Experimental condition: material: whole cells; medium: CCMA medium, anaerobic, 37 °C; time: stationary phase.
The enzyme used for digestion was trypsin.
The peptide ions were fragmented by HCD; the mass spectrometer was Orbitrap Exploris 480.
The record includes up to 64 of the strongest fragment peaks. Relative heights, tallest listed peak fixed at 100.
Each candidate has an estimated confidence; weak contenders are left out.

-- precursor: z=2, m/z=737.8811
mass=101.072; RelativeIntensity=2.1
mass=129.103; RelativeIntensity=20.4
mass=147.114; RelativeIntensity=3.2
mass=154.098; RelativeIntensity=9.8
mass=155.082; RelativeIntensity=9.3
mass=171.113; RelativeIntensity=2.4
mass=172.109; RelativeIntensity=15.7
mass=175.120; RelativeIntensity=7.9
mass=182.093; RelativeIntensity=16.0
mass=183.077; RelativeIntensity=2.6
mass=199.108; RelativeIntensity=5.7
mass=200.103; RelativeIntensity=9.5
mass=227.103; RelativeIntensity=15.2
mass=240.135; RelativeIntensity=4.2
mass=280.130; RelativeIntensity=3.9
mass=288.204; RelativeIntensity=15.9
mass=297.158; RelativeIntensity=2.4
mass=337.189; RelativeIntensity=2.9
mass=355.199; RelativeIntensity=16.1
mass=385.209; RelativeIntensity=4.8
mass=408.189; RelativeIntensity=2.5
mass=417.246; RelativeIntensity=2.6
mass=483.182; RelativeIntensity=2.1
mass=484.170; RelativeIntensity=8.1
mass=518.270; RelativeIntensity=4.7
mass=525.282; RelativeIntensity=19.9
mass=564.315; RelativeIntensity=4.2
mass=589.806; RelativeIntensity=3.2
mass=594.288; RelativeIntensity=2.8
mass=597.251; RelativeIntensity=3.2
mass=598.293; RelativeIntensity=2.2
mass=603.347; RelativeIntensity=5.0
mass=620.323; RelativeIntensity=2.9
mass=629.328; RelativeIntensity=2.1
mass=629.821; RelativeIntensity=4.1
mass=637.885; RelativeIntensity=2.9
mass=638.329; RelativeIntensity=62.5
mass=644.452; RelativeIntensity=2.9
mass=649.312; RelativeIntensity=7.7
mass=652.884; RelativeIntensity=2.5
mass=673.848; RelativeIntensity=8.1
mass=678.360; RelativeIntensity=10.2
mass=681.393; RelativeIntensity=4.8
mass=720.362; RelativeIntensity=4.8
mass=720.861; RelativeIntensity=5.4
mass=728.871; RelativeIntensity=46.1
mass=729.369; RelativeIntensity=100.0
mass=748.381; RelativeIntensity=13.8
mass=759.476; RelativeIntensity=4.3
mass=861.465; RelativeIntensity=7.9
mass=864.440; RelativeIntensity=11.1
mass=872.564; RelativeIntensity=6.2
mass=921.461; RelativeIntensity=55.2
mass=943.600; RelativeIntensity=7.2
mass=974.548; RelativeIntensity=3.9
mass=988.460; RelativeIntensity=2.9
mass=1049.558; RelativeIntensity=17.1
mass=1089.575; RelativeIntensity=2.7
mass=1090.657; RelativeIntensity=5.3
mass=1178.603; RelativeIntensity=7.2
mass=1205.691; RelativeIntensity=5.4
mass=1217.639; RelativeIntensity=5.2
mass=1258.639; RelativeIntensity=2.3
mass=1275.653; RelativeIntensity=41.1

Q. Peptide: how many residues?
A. Length: 12 residues.

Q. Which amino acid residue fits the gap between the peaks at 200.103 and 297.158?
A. A difference of 97.055 is observed; it matches proline (P), residue mass 97.053.

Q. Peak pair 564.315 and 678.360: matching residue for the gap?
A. The spacing comes out at 114.045. That corresponds to asparagine (N), residue mass 114.043.

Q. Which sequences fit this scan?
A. QAPEKGWNFELR
Posterior probability: 99%

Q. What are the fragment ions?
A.
101.072  a1
172.109  a2
175.120  y1
182.093  b2-H2O
183.077  b2-NH3
199.108  int(PE-CO)
200.103  b2
227.103  int(PE)
280.130  b3-NH3
288.204  y2
297.158  b3
337.189  int(PEK-H2O)
355.199  int(PEK)
408.189  b4-H2O
417.246  y3
525.282  y8++
564.315  y4
589.806  y9++
629.328  y10-H2O++
629.821  y10-NH3++
638.329  y10++
673.848  y11++
678.360  y5
728.871  p-H2O++
729.369  p-NH3++
864.440  y6
921.461  y7
1049.558  y8
1178.603  y9
1275.653  y10
Looks chimeric with: LGVDFAIDKLGAKK, 2+, precursor 737.94. Ions: y1 147.114, b2 171.113, b4 385.209, y6 644.452, y7 759.476, y8 872.564, y9 943.600, y11 1205.691